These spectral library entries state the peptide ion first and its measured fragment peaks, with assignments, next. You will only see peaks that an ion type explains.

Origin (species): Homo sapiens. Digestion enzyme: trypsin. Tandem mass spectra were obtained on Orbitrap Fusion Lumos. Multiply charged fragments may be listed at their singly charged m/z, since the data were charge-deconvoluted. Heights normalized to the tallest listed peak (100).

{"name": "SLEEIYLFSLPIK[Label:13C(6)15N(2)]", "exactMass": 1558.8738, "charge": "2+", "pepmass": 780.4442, "mz": [988.597, 173.128, 365.264, 825.534, 712.450, 1101.681, 459.209, 1230.724, 1359.767, 201.123, 565.381, 259.092, 330.166, 478.347, 372.177, 441.198, 155.127, 572.292, 544.299, 717.348, 735.358, 554.282, 136.076, 211.144, 535.240, 183.149, 354.166, 312.155, 431.214], "intensity": [100, 43, 38, 37, 36, 33, 32, 31, 30, 26, 13, 13, 11, 9, 7, 7, 6, 5, 5, 5, 5, 4, 4, 3, 3, 3, 3, 2, 2], "label": ["y8+", "a2+", "y3+", "y7+", "y6+", "y9+", "b4+", "y10+", "y11+", "b2+", "y5+", "internal EE", "b3+", "y4+", "internal LEE", "b4-H2O+", "y1+", "b5+", "a5+", "b6-H2O+", "b6+", "b5-H2O+", "immonium Y", "internal LP", "internal EEIY", "internal LP-CO", "internal LEE-H2O", "b3-H2O+", "a4+"]}
Estimated confidence: 0.99